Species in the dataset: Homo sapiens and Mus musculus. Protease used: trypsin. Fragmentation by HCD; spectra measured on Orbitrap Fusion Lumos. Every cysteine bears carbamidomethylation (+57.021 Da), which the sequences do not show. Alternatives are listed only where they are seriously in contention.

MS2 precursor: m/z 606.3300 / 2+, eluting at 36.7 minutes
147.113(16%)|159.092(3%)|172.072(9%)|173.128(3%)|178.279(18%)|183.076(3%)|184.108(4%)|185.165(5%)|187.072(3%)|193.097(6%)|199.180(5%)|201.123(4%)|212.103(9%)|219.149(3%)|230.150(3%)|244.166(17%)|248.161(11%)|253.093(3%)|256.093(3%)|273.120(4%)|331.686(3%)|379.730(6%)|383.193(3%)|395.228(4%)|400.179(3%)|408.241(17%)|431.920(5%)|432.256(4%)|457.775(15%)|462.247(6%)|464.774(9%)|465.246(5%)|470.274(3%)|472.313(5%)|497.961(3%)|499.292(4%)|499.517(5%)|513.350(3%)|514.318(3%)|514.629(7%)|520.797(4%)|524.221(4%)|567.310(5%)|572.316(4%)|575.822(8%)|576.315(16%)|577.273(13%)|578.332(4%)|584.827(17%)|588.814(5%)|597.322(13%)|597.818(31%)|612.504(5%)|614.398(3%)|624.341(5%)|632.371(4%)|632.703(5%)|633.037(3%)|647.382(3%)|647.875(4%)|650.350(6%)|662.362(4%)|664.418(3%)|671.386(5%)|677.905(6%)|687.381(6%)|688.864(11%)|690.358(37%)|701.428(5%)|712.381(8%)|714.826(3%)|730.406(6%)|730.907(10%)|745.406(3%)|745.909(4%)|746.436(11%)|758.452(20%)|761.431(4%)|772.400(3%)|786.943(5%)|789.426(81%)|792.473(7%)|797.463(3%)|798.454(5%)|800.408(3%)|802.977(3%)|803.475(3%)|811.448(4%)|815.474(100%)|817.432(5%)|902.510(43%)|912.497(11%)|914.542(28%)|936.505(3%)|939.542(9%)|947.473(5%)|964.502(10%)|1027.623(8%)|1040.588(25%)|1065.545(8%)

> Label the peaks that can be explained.
147.113 [y1 +K] | 248.161 [y2 +T] | 395.228 [y3 +F] | 664.418 [y5 +RI] | 792.473 [y6 +Q] | 939.542 [y7 +F] | 470.274 [y7^2] | 1040.588 [y8 +T] | 520.797 [y8^2] | 172.072 [b1 +[+43.0058]-Q] | 273.120 [b2 +T] | 817.432 [b6] | 964.502 [b7 +F] | 1065.545 [b8 +T] | 230.150 [y2-H2O] | 647.382 [y5-NH3] | 256.093 [b2-NH3] | 800.408 [b6-NH3] | 947.473 [b7-NH3] | 936.505 [a7] | 597.322 [p-H2O^2] | 597.818 [p-NH3^2]

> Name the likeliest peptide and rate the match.
[+43.0058]-QTFQRIFTK, probability 0.85